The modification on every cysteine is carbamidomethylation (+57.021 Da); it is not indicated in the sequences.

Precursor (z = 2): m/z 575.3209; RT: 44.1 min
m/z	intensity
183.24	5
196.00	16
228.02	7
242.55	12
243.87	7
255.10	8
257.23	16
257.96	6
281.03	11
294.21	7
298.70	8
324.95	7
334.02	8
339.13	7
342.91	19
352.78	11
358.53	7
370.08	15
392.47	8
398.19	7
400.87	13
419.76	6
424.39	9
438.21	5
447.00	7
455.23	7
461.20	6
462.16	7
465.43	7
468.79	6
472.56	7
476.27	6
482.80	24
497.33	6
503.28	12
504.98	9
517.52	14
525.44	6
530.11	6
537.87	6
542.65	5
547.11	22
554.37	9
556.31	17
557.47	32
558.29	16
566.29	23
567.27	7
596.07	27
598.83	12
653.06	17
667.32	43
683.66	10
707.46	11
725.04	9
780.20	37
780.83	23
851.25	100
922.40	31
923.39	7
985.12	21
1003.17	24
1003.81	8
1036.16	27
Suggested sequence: INAALIEMFK
Match probability: 99%
Not ruled out: none found
Modifications: none | Elemental formula: C53H88N12O14S | Explained intensity: 43% | Cleavages seen: 9 of 9 | From protein: Phosphoribosylaminoimidazole-succinocarboxamide synthase (purC, A0A2T5IIL1) | Taxon: Trichococcus patagoniensis | Measured neutral mass: 1148.627 Da
Peak assignments: b2 = 228.02; b3-H2O = 281.03; y2 = 294.21; y5++ = 334.02; b4-NH3 = 352.78; b4 = 370.08; precursor-H2O++ = 566.29; b6 = 596.07; y5 = 667.32; b7 = 725.04; y6 = 780.20; y7 = 851.25; y8 = 922.40; y8 isotope = 923.39; b9 = 1003.17; y9 = 1036.16

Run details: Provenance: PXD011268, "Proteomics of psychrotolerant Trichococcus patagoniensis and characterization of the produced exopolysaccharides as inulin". The sample is from Trichococcus patagoniensis. Conditions of this sample: strain: DSM 18806T; material: cells; treatment: growth at 30 °C; extract: French press lysate, in-gel tryptic digest; fraction: gel slice c. For digestion, trypsin was used. The mass spectrometer used was LTQ Orbitrap, with CID as the fragmentation method. The fragment scans are low resolution (about ±0.5 m/z).